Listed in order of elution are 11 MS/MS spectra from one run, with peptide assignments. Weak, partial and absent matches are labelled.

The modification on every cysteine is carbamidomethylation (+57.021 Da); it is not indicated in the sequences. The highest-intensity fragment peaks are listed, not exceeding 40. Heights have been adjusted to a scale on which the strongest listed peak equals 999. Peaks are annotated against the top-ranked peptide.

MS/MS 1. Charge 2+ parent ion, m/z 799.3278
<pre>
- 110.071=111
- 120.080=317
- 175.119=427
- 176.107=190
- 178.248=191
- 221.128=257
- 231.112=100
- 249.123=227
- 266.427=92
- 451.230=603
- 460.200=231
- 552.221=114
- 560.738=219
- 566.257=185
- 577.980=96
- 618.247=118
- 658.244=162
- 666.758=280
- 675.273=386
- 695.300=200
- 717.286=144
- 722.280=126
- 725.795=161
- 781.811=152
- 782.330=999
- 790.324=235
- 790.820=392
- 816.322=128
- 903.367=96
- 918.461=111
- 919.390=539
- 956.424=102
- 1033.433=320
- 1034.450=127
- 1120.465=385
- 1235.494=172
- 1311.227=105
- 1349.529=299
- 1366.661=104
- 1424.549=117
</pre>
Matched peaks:
m/z 110.07: imm H
m/z 120.08: imm F
m/z 175.12: y1
m/z 221.13: a2
m/z 231.11: b2-H2O
m/z 249.12: b2
m/z 451.23: y3
m/z 460.20: y7^2+
m/z 552.22: y9-NH3^2+
m/z 560.74: y9^2+
m/z 566.26: y4
m/z 618.25: y10^2+
m/z 666.76: y11-NH3^2+
m/z 675.27: y11^2+
m/z 695.30: y5
m/z 717.29: y12-NH3^2+
m/z 725.80: y12^2+
m/z 782.33: y6
m/z 790.32: precursor-H2O^2+
m/z 790.82: precursor-NH3^2+
m/z 816.32: b7
m/z 903.37: b8
m/z 919.39: y7
m/z 1033.43: y8
m/z 1120.47: y9
m/z 1235.49: y10
m/z 1349.53: y11
Peptide matches:
  FTNN[Deamidated]SNHSEDFER | 99%

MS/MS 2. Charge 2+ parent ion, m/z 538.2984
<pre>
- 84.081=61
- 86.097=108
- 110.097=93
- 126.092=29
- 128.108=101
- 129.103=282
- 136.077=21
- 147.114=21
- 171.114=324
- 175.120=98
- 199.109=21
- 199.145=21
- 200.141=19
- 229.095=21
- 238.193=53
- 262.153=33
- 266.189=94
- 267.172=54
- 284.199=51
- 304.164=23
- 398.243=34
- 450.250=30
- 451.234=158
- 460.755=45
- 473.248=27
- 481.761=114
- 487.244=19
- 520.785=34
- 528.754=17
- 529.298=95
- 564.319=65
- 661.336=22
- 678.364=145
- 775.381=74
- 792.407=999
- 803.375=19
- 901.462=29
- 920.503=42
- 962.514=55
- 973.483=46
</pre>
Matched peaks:
m/z 84.08: imm K-NH3
m/z 86.10: imm L/I
m/z 128.11: a1
m/z 175.12: y1
m/z 229.10: int(NN)
m/z 266.19: b2-H2O
m/z 267.17: b2-NH3
m/z 284.20: b2
m/z 304.16: y2
m/z 398.24: b3
m/z 451.23: y3
m/z 460.76: y7^2+
m/z 529.30: precursor-H2O^2+
m/z 564.32: y4
m/z 661.34: y5-NH3
m/z 678.36: y5
m/z 775.38: y6-NH3
m/z 792.41: y6
m/z 920.50: y7
Peptide matches:
  [Acetyl]-LKNNIFER | 75%
  LK[Acetyl]NNIFER | 5%
Localization is not certain.

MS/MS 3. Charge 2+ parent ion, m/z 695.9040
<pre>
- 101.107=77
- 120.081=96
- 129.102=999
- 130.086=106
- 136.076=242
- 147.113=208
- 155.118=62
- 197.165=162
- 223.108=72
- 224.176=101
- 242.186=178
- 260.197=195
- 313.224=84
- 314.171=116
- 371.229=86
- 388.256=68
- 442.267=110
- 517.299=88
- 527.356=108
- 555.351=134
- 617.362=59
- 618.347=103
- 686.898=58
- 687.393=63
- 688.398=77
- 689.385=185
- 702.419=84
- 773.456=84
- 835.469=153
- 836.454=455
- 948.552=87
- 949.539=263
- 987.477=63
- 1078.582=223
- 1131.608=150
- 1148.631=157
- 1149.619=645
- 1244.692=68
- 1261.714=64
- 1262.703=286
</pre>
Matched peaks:
m/z 101.11: a1
m/z 120.08: imm F
m/z 129.10: y1-H2O
m/z 130.09: y1-NH3
m/z 147.11: y1
m/z 224.18: b2-H2O
m/z 242.19: b2
m/z 260.20: y2
m/z 313.22: b3
m/z 314.17: int(LAE)
m/z 371.23: y3-NH3
m/z 388.26: y3
m/z 442.27: b4
m/z 517.30: y4
m/z 527.36: a5
m/z 555.35: b5
m/z 618.35: y5
m/z 686.90: precursor-H2O^2+
m/z 687.39: precursor-NH3^2+
m/z 689.39: y6
m/z 702.42: b6
m/z 773.46: b7
m/z 836.45: y7
m/z 949.54: y8
m/z 1078.58: y9
m/z 1131.61: b10
m/z 1149.62: y10
m/z 1244.69: b11
m/z 1262.70: y11
Peptide matches:
  KLAEIFATQ[Deamidated]QLK | 90%
  KLAEIFATQQ[Deamidated]LK | 5%
Localization is not certain.

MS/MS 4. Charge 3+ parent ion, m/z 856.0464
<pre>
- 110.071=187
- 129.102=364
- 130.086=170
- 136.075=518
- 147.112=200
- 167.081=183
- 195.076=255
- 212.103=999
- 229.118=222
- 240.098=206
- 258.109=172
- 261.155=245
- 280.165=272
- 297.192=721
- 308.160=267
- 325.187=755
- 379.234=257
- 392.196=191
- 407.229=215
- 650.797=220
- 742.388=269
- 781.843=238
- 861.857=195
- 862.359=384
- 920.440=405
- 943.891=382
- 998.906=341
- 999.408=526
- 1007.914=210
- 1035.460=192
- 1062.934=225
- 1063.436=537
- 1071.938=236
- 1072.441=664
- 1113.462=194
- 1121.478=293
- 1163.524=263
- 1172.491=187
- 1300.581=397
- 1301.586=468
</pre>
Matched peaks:
m/z 110.07: imm H
m/z 129.10: y1-H2O
m/z 130.09: y1-NH3
m/z 136.08: imm Y
m/z 147.11: y1
m/z 195.08: b2-NH3
m/z 212.10: b2
m/z 229.12: int(VE)
m/z 240.10: int(EQ-H2O)
m/z 258.11: int(EQ)
m/z 261.16: y2
m/z 297.19: a3
m/z 308.16: b3-NH3
m/z 325.19: b3
m/z 392.20: y3
m/z 407.23: b4-NH3
m/z 650.80: y10^2+
m/z 781.84: y12^2+
m/z 861.86: y13^2+
m/z 862.36: y13^2+ iso1
m/z 920.44: y7
m/z 998.91: y15-NH3^2+
m/z 999.41: y15-NH3^2+ iso1
m/z 1035.46: y8
m/z 1062.93: y16-H2O^2+
m/z 1063.44: y16-NH3^2+
m/z 1071.94: y16^2+
m/z 1121.48: y17^2+
m/z 1163.52: y9
m/z 1300.58: y10
m/z 1301.59: y10 iso1
Peptide matches:
  [Delta:H(2)C(2)]-QGLVEQYCFDHQDGRWEMNK | 80%

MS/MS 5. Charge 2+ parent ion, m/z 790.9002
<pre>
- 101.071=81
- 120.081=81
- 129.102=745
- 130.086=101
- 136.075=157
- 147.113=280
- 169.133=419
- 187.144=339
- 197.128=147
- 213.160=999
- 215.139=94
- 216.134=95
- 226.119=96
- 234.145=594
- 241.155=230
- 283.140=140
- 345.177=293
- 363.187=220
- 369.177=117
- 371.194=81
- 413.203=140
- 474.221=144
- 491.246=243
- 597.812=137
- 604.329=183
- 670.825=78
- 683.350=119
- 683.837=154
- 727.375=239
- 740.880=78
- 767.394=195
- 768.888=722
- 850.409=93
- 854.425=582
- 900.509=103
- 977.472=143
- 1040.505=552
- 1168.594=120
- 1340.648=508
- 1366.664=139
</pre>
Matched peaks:
m/z 101.07: imm Q
m/z 129.10: y1-H2O
m/z 130.09: y1-NH3
m/z 136.08: imm Y
m/z 147.11: y1
m/z 213.16: a2
m/z 216.13: y2-H2O
m/z 234.15: y2
m/z 241.16: b2
m/z 345.18: y3-H2O
m/z 363.19: y3
m/z 371.19: int(LQE)
m/z 413.20: b4
m/z 474.22: y4-NH3
m/z 491.25: y4
m/z 604.33: y5
m/z 670.83: y11^2+
m/z 727.38: b6
m/z 767.39: y6
m/z 854.43: y7
m/z 977.47: b8
m/z 1040.51: y8
m/z 1168.59: y9
m/z 1340.65: y11
Peptide matches:
  [Delta:H(2)C(2)]-TIGDKWSYLQESK | 80%

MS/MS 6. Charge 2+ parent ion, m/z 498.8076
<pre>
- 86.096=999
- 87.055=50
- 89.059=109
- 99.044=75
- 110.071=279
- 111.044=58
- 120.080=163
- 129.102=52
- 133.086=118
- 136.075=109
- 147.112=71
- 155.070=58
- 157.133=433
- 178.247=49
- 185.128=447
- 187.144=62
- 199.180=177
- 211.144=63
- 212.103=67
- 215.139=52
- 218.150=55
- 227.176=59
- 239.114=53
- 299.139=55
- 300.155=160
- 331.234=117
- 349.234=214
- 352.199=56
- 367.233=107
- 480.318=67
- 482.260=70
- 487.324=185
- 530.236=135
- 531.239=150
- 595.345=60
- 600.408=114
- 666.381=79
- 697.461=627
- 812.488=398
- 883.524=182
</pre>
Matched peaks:
m/z 86.10: imm L/I
m/z 129.10: y1-H2O
m/z 147.11: y1
m/z 157.13: a2
m/z 185.13: b2
m/z 211.14: int(PL)
m/z 218.15: y2
m/z 300.16: b3
m/z 331.23: y3
m/z 349.23: y7^2+
m/z 367.23: int(PLGV)
m/z 480.32: int(PLGVL)
m/z 487.32: y5
m/z 600.41: y6
m/z 666.38: b7
m/z 697.46: y7
m/z 812.49: y8
m/z 883.52: y9
Peptide matches:
  LADPLGVLAK | 99%

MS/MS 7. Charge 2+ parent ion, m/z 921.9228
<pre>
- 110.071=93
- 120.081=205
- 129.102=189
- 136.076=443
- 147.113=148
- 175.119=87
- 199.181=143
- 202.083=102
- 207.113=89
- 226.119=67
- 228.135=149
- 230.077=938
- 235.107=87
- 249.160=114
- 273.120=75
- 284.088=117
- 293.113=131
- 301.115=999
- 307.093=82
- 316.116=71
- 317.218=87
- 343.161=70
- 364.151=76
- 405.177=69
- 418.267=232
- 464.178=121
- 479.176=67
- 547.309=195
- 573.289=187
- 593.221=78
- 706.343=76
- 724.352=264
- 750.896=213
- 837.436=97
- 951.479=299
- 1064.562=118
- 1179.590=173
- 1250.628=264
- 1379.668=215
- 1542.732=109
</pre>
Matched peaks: none made
Peptide matches: no confident match

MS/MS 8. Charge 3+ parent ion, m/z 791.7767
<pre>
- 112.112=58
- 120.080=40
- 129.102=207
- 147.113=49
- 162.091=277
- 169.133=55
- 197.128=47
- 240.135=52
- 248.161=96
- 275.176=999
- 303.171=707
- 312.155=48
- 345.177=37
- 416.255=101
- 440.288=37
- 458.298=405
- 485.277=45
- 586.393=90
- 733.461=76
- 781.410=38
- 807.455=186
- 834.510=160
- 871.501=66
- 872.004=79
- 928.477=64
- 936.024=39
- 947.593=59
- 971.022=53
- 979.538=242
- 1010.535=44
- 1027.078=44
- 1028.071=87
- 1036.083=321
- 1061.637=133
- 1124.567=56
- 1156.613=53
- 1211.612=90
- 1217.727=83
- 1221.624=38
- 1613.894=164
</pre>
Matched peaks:
m/z 112.11: a1
m/z 120.08: imm F
m/z 129.10: y1-H2O
m/z 147.11: y1
m/z 248.16: y2
m/z 275.18: a2
m/z 303.17: b2
m/z 345.18: int(SEK)
m/z 416.26: b3
m/z 440.29: y4-H2O
m/z 458.30: y4
m/z 485.28: b4-H2O
m/z 586.39: y5
m/z 733.46: y6
m/z 807.46: y15^2+
m/z 834.51: y7
m/z 871.50: y16^2+
m/z 872.00: y16^2+ iso1
m/z 936.02: y17^2+
m/z 947.59: y8
m/z 971.02: y18-NH3^2+
m/z 979.54: y18^2+
m/z 1010.54: b9-H2O
m/z 1027.08: y19-H2O^2+
m/z 1036.08: y19^2+
m/z 1061.64: y9
m/z 1217.73: y11
m/z 1613.89: y15
Peptide matches:
  [Delta:H(2)C(2)]-IYISEKPGNQGVNLTFKPITK | 85%

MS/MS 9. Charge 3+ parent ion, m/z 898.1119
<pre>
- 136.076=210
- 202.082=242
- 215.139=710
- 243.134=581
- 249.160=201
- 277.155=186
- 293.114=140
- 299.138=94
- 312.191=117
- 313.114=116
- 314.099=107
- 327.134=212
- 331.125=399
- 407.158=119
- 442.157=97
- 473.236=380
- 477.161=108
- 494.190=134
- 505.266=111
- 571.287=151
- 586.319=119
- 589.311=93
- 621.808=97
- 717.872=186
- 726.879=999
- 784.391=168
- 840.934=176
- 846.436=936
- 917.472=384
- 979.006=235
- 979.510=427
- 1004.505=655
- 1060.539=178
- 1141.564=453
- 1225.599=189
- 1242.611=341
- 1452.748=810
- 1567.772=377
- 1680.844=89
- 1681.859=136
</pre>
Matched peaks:
m/z 136.08: imm Y
m/z 202.08: int(SN)
m/z 215.14: a2
m/z 243.13: b2
m/z 249.16: int(YL-CO)
m/z 277.16: int(YL)
m/z 293.11: int(EY)
m/z 299.14: int(YY-CO)
m/z 312.19: int(PLT)
m/z 313.11: int(ESN-H2O)
m/z 327.13: int(YY)
m/z 331.13: int(ESN)
m/z 407.16: int(NEY)
m/z 473.24: y5
m/z 494.19: int(SNEY)
m/z 505.27: int(YLID)
m/z 571.29: y11^2+
m/z 586.32: y6
m/z 621.81: y12^2+
m/z 717.87: y14-H2O^2+
m/z 726.88: y14^2+
m/z 784.39: y15^2+
m/z 840.93: y16^2+
m/z 846.44: y8
m/z 917.47: y9
m/z 979.01: y18^2+
m/z 979.51: y18^2+ iso1
m/z 1004.51: y10
m/z 1060.54: y19^2+
m/z 1141.56: y11
m/z 1225.60: y22^2+
m/z 1242.61: y12
m/z 1452.75: y14
m/z 1567.77: y15
Peptide matches:
  IESNEYYLIDPLTHSAPYLTN[Ammonia-loss]GAK | 70%

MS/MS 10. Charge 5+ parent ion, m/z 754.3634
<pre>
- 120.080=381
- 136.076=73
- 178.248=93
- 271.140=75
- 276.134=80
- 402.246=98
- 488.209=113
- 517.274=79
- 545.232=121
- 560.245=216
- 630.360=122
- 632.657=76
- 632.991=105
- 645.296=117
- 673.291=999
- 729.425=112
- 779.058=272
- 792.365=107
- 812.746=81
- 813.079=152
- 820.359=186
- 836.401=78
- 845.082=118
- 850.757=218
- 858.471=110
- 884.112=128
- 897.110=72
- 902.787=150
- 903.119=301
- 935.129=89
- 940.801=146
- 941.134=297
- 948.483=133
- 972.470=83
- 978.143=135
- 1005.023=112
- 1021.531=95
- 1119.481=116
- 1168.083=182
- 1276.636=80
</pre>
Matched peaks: none made
Peptide matches: no confident match

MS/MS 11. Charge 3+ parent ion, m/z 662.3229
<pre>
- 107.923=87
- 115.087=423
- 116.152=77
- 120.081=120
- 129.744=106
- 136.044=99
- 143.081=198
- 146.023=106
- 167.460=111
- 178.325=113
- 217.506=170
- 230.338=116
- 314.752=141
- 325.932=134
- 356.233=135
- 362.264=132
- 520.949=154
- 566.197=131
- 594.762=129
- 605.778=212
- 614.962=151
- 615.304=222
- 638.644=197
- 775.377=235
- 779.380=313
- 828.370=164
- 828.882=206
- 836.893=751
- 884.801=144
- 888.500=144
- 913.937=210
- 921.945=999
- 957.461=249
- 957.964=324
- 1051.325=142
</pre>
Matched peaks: none made
Peptide matches: unassigned

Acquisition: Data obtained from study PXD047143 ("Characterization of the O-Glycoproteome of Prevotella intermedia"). The sample was obtained from Prevotella intermedia ATCC 25611 = DSM 20706. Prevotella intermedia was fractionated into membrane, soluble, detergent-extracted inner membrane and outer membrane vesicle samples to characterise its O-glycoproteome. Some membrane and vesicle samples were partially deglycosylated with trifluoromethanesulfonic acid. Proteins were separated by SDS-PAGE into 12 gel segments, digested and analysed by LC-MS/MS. The peptides result from digestion with trypsin. Instrument of acquisition: Orbitrap Fusion Lumos.